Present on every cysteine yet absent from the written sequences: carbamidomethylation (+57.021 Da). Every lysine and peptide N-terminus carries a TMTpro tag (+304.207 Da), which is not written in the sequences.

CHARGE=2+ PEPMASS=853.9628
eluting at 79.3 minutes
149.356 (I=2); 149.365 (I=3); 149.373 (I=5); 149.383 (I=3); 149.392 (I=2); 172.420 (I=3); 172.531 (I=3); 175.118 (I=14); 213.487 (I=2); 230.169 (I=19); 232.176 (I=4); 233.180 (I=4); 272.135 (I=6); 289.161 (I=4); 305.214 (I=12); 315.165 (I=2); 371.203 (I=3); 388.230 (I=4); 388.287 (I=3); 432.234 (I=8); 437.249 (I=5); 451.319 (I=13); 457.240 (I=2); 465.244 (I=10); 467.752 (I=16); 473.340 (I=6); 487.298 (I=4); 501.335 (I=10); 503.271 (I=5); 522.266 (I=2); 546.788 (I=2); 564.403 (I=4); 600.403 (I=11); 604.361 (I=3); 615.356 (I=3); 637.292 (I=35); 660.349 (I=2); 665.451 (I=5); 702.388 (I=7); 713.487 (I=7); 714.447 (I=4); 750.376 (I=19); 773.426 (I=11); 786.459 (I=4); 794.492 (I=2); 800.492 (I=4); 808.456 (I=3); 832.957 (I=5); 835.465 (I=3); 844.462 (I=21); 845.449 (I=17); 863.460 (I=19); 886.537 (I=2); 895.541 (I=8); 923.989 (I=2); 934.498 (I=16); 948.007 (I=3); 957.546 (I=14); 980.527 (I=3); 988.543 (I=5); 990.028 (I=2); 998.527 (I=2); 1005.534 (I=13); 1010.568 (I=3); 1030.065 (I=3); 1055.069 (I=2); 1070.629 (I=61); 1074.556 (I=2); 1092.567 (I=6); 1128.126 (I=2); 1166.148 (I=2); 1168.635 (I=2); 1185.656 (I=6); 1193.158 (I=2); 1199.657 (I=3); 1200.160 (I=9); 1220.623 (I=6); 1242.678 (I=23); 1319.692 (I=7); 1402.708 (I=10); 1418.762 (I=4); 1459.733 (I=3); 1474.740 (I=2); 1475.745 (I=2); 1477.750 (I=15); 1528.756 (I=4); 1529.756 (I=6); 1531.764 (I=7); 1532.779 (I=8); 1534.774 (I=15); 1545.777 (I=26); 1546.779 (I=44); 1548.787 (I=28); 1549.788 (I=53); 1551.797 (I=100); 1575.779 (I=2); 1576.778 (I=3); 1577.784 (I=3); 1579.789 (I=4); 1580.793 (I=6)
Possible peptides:
1) CGDLLAASQVVNR | 99%
Modified residues: only the fixed ones | Mass error: +0.3 ppm | Bonds covered: 12 of 12 | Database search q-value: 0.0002 | Species: Homo sapiens | Residues whose order the peaks leave open: none
Assigned peaks:
1070.63: y10
637.29: b3
1242.68: y12
844.46: y8
750.38: b4
863.46: b5
845.45: prec-17^2
934.50: b6
175.12: y1
957.55: y9
1005.53: b7
305.21: whole tag
773.43: y7
465.24: b1
702.39: y6
1319.69: b10
272.14: y2-17
1185.66: y11
1220.62: b9
1092.57: b8
437.25: a1
289.16: y2
388.23: y3
487.30: y4
1418.76: b11
835.47: a5
615.36: y5
371.20: y3-17
1074.56: b8-18
315.17: internal SQV
522.27: b2
1168.64: y11-17

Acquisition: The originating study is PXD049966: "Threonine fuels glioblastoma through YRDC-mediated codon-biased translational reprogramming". The sample was sourced from Homo sapiens. The sample: strain: GSC456; material: glioblastoma stem cells; health: glioblastoma; fraction: 04. Digestion of the proteins employed trypsin. Mass spectrometer Orbitrap Fusion Lumos, fragmentation HCD.